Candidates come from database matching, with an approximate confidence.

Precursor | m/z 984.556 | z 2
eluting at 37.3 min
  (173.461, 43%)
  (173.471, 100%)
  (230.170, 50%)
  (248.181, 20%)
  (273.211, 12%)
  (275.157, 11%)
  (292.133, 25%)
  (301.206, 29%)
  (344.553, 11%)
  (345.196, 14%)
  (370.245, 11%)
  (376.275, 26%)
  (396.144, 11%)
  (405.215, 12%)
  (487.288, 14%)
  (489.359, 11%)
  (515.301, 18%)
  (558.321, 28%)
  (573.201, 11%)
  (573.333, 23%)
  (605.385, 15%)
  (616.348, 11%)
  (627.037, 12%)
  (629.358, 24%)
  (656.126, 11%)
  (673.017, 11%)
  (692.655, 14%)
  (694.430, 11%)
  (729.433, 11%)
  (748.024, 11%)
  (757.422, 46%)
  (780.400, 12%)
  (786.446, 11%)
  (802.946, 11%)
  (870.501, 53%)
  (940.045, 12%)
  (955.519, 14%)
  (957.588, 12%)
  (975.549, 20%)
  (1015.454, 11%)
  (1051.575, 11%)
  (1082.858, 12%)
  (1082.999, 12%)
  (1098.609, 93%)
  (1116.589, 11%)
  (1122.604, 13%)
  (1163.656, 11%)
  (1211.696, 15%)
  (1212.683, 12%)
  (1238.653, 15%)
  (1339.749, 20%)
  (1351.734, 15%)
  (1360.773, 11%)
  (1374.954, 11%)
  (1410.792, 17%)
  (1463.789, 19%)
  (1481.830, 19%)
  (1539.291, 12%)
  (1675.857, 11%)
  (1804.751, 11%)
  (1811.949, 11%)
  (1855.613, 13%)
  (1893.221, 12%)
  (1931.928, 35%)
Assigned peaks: 230.170: whole tag, 273.211: a1, 301.206: b1, 487.288: b2, 558.321: b3, 573.333: y5, 629.358: b4, 757.422: b5, 870.501: b6, 975.549: parent-H2O++, 1051.575: b8-NH3, 1098.609: y10, 1211.696: y11, 1339.749: y12, 1410.792: y13, 1481.830: y14
Proposed peptide: (+229.16)-AWAAQIPTLVDEVLGR (prob. 90%)
Mods: a TMT 6/10/11-plex tag on the N-terminus | Monoisotopic mass: 1967.1043 Da | Protein match: LEM-like domain-containing protein (CTHT_0059670, G0SET8) | Location: 619-634 | Protein's organism: Chaetomium thermophilum
Likely also present: (+229.16)-EGVTLGVGASFDTQK(+229.16), charge 2, m/z 984.04; its peaks: 376.275: y1, 515.301: b3, 616.348: b4, 729.433: b5, 1238.653: y10, 1351.734: y11

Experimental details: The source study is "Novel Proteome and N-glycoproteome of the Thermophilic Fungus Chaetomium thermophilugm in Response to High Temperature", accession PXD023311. Sample species: Thermochaetoides thermophila. Recorded for this sample: strain: CGMCC 3.17990; material: mycelium; medium: CCM medium; time: 3 days growth; temperature: 30, 50 and 55 °C mixed in one TMT set; fraction: 1. Proteolysis: trypsin. For these measurements the instrument was Q Exactive Plus and fragmentation was done by HCD.